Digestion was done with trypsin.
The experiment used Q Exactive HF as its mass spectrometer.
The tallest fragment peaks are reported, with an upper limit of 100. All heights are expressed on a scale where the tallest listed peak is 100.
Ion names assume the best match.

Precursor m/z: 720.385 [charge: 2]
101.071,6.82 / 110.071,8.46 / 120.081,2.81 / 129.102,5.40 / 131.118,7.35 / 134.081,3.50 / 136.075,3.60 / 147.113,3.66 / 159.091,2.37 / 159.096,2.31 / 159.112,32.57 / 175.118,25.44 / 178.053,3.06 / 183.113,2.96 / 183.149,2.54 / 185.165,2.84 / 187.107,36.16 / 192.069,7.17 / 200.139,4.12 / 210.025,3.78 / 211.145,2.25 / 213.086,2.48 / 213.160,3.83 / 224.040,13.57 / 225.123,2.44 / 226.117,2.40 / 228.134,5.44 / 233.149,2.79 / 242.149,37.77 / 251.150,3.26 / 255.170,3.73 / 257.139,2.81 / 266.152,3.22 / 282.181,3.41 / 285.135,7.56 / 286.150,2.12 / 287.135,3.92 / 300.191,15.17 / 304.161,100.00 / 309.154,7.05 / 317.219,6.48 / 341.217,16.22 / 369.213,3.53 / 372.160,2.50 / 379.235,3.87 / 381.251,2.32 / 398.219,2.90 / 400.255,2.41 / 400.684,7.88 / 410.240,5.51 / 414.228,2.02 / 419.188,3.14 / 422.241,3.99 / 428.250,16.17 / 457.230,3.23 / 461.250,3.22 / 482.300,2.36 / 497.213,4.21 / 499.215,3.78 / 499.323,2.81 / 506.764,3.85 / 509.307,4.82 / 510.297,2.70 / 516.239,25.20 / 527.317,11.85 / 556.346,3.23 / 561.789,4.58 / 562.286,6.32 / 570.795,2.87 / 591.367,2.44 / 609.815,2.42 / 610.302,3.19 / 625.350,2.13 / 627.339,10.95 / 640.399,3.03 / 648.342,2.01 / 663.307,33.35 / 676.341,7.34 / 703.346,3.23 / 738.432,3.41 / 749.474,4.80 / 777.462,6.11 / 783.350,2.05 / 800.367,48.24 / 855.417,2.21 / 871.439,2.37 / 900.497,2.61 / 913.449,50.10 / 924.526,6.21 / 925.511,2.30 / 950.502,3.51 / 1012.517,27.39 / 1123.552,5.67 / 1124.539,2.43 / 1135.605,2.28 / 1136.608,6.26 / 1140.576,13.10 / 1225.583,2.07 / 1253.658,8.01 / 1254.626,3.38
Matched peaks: 175.118 (y(1) +R); 304.161 (y(2) +E); 419.188 (y(3) +D); 516.239 (y(4) +P); 663.307 (y(5) +F); 800.367 (y(6) +H); 400.684 (y(6) 2+); 913.449 (y(7) +L); 457.230 (y(7) 2+); 1012.517 (y(8) +V); 506.764 (y(8) 2+); 1140.576 (y(9) +Q); 570.795 (y(9) 2+); 1253.658 (y(10) +L); 627.339 (y(10) 2+); 187.107 (b(2) +SV); 300.191 (b(3) +L); 428.250 (b(4) +Q); 527.317 (b(5) +V); 640.399 (b(6) +L); 777.462 (b(7) +H); 924.526 (b(8) +F); 1136.608 (b(10) +PD); 286.150 (y(2)-H2O); 287.135 (y(2)-NH3); 499.215 (y(4)-NH3); 1123.552 (y(9)-NH3); 561.789 (y(9)-H2O 2+); 282.181 (b(3)-H2O); 410.240 (b(4)-H2O); 509.307 (b(5)-H2O); 159.112 (a(2)); 400.255 (a(4)); 499.323 (a(5)); 185.165 (internal VL-CO); 200.139 (internal QV-CO); 213.086 (internal PD); 213.160 (internal VL); 228.134 (internal QV); 242.149 (internal LQ); 251.150 (internal LH); 257.139 (internal HF-CO); 285.135 (internal HF); 341.217 (internal VLQ); 398.219 (internal LHF); 497.213 (internal HFPD); 101.071 (immonium Q); 110.071 (immonium H); 120.081 (immonium F); 562.286 (y(9)-H2O 2+ M+1)
Matches:
1) SVLQVLHFPDER 99%
Modifications: none; Explained intensity: 79%; Bonds covered: 10 of 11; Stretches of unproven order: S1-V2